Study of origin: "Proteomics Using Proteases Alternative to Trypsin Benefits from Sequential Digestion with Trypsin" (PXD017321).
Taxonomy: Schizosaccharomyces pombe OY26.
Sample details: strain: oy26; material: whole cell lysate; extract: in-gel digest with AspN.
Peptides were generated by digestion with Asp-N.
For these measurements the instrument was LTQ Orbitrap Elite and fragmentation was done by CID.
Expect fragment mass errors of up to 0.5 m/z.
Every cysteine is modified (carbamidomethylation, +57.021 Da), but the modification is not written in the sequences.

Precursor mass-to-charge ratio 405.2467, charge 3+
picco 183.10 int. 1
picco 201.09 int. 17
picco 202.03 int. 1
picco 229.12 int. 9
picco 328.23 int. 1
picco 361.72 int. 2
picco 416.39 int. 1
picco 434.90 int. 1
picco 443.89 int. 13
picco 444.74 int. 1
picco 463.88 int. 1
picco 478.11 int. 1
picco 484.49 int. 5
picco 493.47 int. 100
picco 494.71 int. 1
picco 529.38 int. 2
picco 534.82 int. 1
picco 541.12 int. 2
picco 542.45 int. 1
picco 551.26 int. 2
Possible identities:
- DIVGKTAIRIQ	99%
Modifications: none
Intensity explained: 89%
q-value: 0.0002
From protein: Probable arginine--tRNA ligase, cytoplasmic (mrs1, O74781)
Organism: Schizosaccharomyces pombe
Residues whose order the peaks leave open: D1-I2, G4-Q11
Peak labels:
picco 183.10 int. 1 "?"
picco 201.09 int. 17 "a2"
picco 202.03 int. 1 "?"
picco 229.12 int. 9 "b2"
picco 328.23 int. 1 "?"
picco 361.72 int. 2 "?"
picco 416.39 int. 1 "?"
picco 434.90 int. 1 "?"
picco 443.89 int. 13 "y8^2"
picco 444.74 int. 1 "?"
picco 463.88 int. 1 "?"
picco 478.11 int. 1 "?"
picco 484.49 int. 5 "y9-H2O^2"
picco 493.47 int. 100 "y9^2"
picco 494.71 int. 1 "?"
picco 529.38 int. 2 "?"
picco 534.82 int. 1 "?"
picco 541.12 int. 2 "y10-H2O^2"
picco 542.45 int. 1 "?"
picco 551.26 int. 2 "?"